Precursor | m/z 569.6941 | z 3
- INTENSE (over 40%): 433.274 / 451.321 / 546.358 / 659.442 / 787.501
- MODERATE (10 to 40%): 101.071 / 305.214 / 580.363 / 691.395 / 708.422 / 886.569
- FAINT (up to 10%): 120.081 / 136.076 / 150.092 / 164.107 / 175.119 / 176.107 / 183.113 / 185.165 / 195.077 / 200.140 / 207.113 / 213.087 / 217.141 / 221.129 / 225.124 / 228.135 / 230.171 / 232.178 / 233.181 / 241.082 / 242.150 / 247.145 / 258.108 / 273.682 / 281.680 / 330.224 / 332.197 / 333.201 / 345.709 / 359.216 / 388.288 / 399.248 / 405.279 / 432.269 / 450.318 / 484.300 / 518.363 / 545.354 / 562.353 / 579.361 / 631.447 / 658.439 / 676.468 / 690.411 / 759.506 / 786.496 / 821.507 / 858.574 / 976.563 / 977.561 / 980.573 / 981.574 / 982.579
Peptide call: [TMTpro]-QLLQVIQEK[TMTpro] [confident]
Theoretical neutral mass: 1706.0588 Da | Mass error: +1.0 ppm | Cleavages seen: 8 of 8 | From protein: ESF1 homolog (ESF1, Q9H501) | Residues: 584-592 | Organism: Homo sapiens | Order taken from the database: none
Ion assignments: 546.36 (b2) | 433.27 (b1) | 787.50 (b4) | 659.44 (b3) | 451.32 (y1) | 580.36 (y2) | 101.07 (Q immonium) | 708.42 (y3) | 691.40 (y3-NH3) | 886.57 (b5) | 305.21 (intact tag) | 242.15 (int(LQ)) | 518.36 (a2) | 345.71 (y3-H2O²⁺) | 759.51 (a4) | 821.51 (y4) | 631.45 (a3) | 562.35 (y2-H2O) | 690.41 (y3-H2O) | 405.28 (a1) | 200.14 (int(QV-CO)) | 228.14 (int(QV)) | 258.11 (int(QE)) | 281.68 (y2-H2O²⁺) | 858.57 (a5)

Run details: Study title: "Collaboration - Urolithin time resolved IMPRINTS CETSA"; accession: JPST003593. Species of origin: Homo sapiens. Recorded for this sample: strain: HEK293; material: cells; fraction: 18. The peptides come from proteins digested with trypsin. MS2 spectra: HCD, acquired on Q Exactive.